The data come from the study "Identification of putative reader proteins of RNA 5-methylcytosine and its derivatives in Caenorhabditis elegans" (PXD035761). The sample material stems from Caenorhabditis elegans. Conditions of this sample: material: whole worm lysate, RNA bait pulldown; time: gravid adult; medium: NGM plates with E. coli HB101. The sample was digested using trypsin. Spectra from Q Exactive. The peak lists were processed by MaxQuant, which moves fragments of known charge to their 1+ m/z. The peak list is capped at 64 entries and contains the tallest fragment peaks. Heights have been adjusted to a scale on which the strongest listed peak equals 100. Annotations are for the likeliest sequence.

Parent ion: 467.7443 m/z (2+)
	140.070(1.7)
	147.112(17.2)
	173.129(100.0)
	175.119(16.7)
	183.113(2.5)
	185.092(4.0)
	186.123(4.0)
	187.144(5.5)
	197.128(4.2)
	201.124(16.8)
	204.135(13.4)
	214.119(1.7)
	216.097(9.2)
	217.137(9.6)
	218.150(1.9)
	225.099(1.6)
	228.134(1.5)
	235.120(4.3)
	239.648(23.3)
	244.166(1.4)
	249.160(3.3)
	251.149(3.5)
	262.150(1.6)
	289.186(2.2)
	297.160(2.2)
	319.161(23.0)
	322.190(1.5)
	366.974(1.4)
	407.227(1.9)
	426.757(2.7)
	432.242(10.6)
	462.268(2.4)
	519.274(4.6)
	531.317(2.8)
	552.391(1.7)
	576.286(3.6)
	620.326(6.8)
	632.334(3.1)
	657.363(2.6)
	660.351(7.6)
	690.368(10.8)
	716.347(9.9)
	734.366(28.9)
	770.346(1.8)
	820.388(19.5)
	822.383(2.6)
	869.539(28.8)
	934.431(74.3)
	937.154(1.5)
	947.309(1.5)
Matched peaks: 147.11 (y1 +K); 204.14 (y2 +G); 319.16 (y3 +N[Deamidated]); 432.24 (y4 +L); 519.27 (y5 +S); 620.33 (y6 +T); 734.37 (y7 +N); 201.12 (b2 +SL); 186.12 (y2-H2O); 716.35 (y7-H2O); 183.11 (b2-H2O); 297.16 (b3-H2O); 173.13 (a2); 216.10 (int NT); 228.13 (int LN)
Best hit: SLNTSLN[Deamidated]GK
Certainty: firm, 99%
Modifications: deamidation on N7 | Formula: C38H67N11O16 | Precursor error: -2.9 ppm | Backbone bonds with an ion: 7 of 8 | Organism: Caenorhabditis elegans | Neutral mass: 933.474 Da | Residues the ladder does not order: S1-L2